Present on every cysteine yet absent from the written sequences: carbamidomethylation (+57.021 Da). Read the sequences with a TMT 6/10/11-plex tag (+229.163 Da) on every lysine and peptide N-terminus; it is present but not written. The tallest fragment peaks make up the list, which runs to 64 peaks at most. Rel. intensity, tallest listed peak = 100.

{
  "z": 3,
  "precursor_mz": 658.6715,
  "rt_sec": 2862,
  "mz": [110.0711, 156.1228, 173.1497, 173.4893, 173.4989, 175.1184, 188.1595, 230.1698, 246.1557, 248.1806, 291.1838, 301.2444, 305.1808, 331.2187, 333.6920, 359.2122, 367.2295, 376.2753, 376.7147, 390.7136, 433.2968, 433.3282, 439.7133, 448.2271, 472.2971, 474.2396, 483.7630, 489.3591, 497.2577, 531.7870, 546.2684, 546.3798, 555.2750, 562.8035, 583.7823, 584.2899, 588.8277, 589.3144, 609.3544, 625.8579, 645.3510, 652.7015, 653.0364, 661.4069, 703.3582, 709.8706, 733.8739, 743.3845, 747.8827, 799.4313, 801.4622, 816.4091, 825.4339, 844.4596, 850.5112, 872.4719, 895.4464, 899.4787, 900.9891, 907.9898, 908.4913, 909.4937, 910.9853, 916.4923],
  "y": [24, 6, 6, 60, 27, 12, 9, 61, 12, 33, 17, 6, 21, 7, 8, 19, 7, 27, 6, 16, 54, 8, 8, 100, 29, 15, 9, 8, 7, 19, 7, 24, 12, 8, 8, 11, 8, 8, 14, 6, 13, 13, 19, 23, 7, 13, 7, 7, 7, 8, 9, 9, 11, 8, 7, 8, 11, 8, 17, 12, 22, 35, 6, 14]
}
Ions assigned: b6++ = 448.2271, intact tag = 230.1698, y2 = 433.2968, b2 = 472.2971, y1 = 376.2753, y3 = 546.3798, immonium H = 110.0711, y4 = 661.4069, b3++ = 305.1808, b1 = 359.2122, b5++ = 390.7136, b3 = 609.3544, y7-CH4SO = 916.4923, b8++ = 555.2750, b6 = 895.4464, y6-CH4SO = 801.4622, b6-NH3++ = 439.7133, b9++ = 583.7823, b4++ = 333.6920, a1 = 331.2187, b8-H2O++ = 546.2684
Proposed peptides:
#1 EIHGNDVDGM(ox)DLGK 99%
Modified residues: oxidation on M10
Calculated monoisotopic mass: 1972.9930 Da
Share of listed intensity explained: 48%
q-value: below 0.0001
Observed mass: 1972.993 Da
Order taken from the database: V7-D8

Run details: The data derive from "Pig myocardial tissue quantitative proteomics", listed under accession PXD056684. The sample material stems from Sus scrofa domesticus. Sample details: strain: Large White; material: myocardial tissue. The digesting enzyme was trypsin. Instrument = Orbitrap Fusion; fragmentation = HCD.